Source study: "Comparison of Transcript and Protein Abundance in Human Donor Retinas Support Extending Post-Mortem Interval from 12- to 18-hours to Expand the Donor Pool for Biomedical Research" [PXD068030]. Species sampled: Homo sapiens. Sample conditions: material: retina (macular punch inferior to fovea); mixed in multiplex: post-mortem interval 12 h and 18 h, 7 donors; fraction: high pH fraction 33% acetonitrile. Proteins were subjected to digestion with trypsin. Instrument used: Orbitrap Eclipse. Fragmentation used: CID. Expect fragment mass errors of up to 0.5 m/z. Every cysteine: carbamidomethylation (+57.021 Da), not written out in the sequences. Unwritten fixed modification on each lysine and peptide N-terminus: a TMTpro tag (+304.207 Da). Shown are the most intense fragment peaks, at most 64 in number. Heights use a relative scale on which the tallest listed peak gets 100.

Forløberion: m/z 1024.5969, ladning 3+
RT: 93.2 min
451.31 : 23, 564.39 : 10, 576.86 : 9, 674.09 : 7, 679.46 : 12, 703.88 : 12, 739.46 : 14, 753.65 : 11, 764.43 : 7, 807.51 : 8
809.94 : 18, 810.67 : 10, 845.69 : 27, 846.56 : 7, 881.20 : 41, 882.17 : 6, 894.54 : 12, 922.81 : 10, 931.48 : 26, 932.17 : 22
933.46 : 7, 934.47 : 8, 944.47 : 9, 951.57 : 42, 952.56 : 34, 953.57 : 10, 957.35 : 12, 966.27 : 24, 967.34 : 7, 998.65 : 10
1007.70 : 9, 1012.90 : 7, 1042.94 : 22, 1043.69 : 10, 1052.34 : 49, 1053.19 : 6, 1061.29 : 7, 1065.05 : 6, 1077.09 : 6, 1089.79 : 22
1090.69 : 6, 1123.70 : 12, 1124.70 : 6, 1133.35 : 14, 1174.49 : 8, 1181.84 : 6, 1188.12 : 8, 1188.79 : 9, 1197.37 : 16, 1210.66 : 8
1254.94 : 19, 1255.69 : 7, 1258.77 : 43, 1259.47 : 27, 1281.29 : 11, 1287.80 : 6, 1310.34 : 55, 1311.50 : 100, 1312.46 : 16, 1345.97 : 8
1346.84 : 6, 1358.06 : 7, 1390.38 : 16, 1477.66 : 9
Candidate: VKDELQALLAATSTAGSQDIK (prob. 99%)
PTMs: only the fixed ones; Molecular formula: C116[13C]21H234N28[15N]6O43; Calculated mass: 3070.7696 Da; Precursor error: -0.2 ppm; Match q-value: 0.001
Peak labels:
451.31 : 23 [y1], 564.39 : 10 [y2], 576.86 : 9 [none], 674.09 : 7 [none], 679.46 : 12 [y3], 703.88 : 12 [none], 739.46 : 14 [none], 753.65 : 11 [b8^2], 764.43 : 7 [none], 807.51 : 8 [y4]
809.94 : 18 [b9^2], 810.67 : 10 [none], 845.69 : 27 [b10^2], 846.56 : 7 [none], 881.20 : 41 [b11^2], 882.17 : 6 [none], 894.54 : 12 [y5], 922.81 : 10 [b12-H2O^2], 931.48 : 26 [none], 932.17 : 22 [none]
933.46 : 7 [y6-H2O], 934.47 : 8 [y6-NH3], 944.47 : 9 [none], 951.57 : 42 [y6 or b3], 952.56 : 34 [none], 953.57 : 10 [none], 957.35 : 12 [none], 966.27 : 24 [b13-H2O^2], 967.34 : 7 [none], 998.65 : 10 [none]
1007.70 : 9 [none], 1012.90 : 7 [none], 1042.94 : 22 [none], 1043.69 : 10 [none], 1052.34 : 49 [b15-H2O^2 or y18-H2O^2], 1053.19 : 6 [none], 1061.29 : 7 [none], 1065.05 : 6 [none], 1077.09 : 6 [none], 1089.79 : 22 [b16^2]
1090.69 : 6 [none], 1123.70 : 12 [y8], 1124.70 : 6 [y8 isotope], 1133.35 : 14 [b17^2], 1174.49 : 8 [none], 1181.84 : 6 [none], 1188.12 : 8 [none], 1188.79 : 9 [none], 1197.37 : 16 [b18^2], 1210.66 : 8 [y9]
1254.94 : 19 [b19^2], 1255.69 : 7 [none], 1258.77 : 43 [none], 1259.47 : 27 [none], 1281.29 : 11 [none], 1287.80 : 6 [none], 1310.34 : 55 [none], 1311.50 : 100 [b20^2], 1312.46 : 16 [none], 1345.97 : 8 [none]
1346.84 : 6 [none], 1358.06 : 7 [none], 1390.38 : 16 [none], 1477.66 : 9 [none]